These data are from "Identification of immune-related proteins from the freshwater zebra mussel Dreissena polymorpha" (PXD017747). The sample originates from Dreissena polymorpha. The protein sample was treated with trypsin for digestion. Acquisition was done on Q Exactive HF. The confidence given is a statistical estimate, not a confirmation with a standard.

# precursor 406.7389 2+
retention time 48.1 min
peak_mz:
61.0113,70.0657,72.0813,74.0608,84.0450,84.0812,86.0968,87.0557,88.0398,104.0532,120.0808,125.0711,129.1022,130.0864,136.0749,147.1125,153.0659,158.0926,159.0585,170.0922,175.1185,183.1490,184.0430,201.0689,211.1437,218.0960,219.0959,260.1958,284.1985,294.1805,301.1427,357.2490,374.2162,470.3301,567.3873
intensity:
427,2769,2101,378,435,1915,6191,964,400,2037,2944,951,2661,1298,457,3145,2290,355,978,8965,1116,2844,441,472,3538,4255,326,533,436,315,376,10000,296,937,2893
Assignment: NMPLPLK (0.98)
Elemental formula: C37H65N9O9S | Calculated monoisotopic mass: 811.4626 Da | Precursor error: +0.8 ppm | Intensity explained: 66% | Stretches of unproven order: N1-M2
Explained peaks:
147.1125  y1
260.1958  y2
357.2490  y3
470.3301  y4
567.3873  y5
284.1985  y5²⁺
129.1022  y1-H2O
130.0864  y1-NH3
87.0557  a1
218.0960  a2
183.1490  internal PL-CO
211.1437  internal PL
70.0657  imm. P
84.0812  imm. K-NH3
86.0968  imm. L/I
104.0532  imm. M